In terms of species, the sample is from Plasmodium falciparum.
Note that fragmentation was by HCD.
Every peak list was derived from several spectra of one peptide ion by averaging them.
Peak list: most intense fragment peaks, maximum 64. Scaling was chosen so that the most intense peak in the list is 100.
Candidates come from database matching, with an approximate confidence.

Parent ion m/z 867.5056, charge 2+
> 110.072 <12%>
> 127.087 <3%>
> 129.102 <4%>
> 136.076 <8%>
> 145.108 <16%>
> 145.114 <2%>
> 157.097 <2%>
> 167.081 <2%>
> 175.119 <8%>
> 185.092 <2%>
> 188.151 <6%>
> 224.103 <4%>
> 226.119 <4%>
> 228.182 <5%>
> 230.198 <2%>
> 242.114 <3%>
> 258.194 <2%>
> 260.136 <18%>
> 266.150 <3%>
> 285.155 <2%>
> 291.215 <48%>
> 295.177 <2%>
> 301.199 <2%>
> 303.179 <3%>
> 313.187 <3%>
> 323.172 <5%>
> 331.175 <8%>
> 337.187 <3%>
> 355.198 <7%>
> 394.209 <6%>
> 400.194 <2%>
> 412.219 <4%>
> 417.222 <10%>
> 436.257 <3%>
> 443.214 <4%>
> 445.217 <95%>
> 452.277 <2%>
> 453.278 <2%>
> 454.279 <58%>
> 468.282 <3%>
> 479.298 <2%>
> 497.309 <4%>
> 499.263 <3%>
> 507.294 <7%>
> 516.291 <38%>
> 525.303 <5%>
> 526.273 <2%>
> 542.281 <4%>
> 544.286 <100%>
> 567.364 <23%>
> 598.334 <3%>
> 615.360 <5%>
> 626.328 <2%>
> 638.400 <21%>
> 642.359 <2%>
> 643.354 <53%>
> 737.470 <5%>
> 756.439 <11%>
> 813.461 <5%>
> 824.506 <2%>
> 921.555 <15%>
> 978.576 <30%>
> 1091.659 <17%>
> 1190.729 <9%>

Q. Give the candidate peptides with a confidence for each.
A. [+144.1021]-DANVVIGPSVAIYK[+144.1021], very high, 99%

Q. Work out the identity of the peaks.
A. Y immonium = 136.076; cleaved tag = 145.108; internal PS-28 = 157.097; internal PS-18 = 167.081; internal PS = 185.092; internal GPS-18 = 224.103; internal GPS = 242.114; b1 = 260.136; internal ANV = 285.155; y1 = 291.215; a2 = 303.179; internal NVV = 313.187; b2 = 331.175; internal IGPS = 355.198; a3 = 417.222; b3 = 445.217; y7-18(2+) = 452.277; y2 = 454.279; internal PSVAI = 468.282; a4 = 516.291; b4-18 = 526.273; b4 = 544.286; y3 = 567.364; a5 = 615.360; b5-17 = 626.328; y4 = 638.400; b5 = 643.354; y5 = 737.470; b6 = 756.439; b7 = 813.461; y6 = 824.506; y7 = 921.555; y8 = 978.576; y9 = 1091.659; y10 = 1190.729